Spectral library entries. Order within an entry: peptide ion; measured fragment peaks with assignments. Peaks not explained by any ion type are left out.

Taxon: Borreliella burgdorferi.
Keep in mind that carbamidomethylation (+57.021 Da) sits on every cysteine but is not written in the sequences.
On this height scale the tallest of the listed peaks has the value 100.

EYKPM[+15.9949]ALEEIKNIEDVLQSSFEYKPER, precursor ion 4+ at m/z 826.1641
120.081;39 <immonium F>
136.076;22 <immonium Y>
175.119;16 <y1>
200.139;13 <internal NI-CO>
216.098;8 <internal QS>
228.134;9 <internal NI>
242.150;10 <internal LQ>
243.134;8 <internal LE>
245.096;10 <internal PM[+15.9949]>
265.118;22 <a2>
292.166;16 <internal YK>
316.133;11 <internal PM[+15.9949]A>
344.146;8 <internal EDV>
357.178;11 <internal NIE>
401.215;74 <y3>
484.748;9 <y7^2+>
529.310;26 <y4>
558.261;9 <internal PM[+15.9949]ALE>
627.298;14 <y10-NH3^2+>
687.304;12 <internal PM[+15.9949]ALEE>
692.371;54 <y5>
799.400;8 <y13^2+>
821.417;52 <y6>
831.406;8 <b7-H2O>
863.922;10 <y14^2+>
901.439;10 <b15-H2O^2+>
910.446;20 <b15^2+>
959.979;10 <b16^2+>
960.468;10 <b16^2+ isotope>
968.485;42 <y7>
977.481;12 <y16^2+>
977.987;15 <y16^2+ isotope>
1041.529;12 <y17^2+>
1055.519;48 <y8>
1089.493;12 <b9-H2O>
1107.509;15 <b9>
1142.552;100 <y9>
1202.585;13 <b10-H2O>
1220.594;15 <b10>
1252.599;8 <y10-H2O>
1253.588;24 <y10-NH3>
1270.609;60 <y10>
1383.692;33 <y11>
1597.789;9 <y13>
Est. probability: 99%